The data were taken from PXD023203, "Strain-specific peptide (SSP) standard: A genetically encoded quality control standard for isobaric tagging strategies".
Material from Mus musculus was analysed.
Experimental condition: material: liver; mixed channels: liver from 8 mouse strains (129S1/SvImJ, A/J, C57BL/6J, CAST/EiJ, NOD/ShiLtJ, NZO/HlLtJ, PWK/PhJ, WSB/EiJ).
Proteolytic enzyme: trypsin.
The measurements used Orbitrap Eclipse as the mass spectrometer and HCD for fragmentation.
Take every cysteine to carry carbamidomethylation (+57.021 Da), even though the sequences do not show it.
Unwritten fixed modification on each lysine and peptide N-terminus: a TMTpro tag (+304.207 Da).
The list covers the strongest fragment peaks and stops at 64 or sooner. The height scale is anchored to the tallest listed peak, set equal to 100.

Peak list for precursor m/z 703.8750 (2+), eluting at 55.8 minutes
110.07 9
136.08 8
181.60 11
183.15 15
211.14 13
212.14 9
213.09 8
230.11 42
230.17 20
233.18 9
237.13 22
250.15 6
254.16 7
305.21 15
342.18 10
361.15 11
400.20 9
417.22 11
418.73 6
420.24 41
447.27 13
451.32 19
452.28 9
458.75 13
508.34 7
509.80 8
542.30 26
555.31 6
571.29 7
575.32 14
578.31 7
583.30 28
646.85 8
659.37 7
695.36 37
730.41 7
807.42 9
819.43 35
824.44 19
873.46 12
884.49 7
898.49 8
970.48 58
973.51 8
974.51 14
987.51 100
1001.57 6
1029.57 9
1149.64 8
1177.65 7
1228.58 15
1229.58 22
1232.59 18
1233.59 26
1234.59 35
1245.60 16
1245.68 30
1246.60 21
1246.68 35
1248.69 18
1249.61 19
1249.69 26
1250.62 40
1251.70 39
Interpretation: DYPRPIMPN, 0.98
Mods: only the fixed ones
Molecular formula: C57[13C]7H100N14[15N]2O17S
Calculated monoisotopic mass: 1405.7349 Da
Intensity explained: 41%
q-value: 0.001
Cleavage: one end was not made by the enzyme
Ions assigned:
136.08 immonium Y
213.09 y(2)-NH3
230.11 y(2)
305.21 tag ion
342.18 int. PIM
361.15 y(3)
417.22 int. YPR
418.73 b(4)++
420.24 b(1)
458.75 b(5)-NH3++
555.31 a(2)
571.29 y(5)
583.30 b(2)
695.36 p-NH3++
807.42 y(7)-NH3
819.43 b(4)-NH3
824.44 y(7)
970.48 y(8)-NH3
987.51 y(8)
1029.57 b(6)-NH3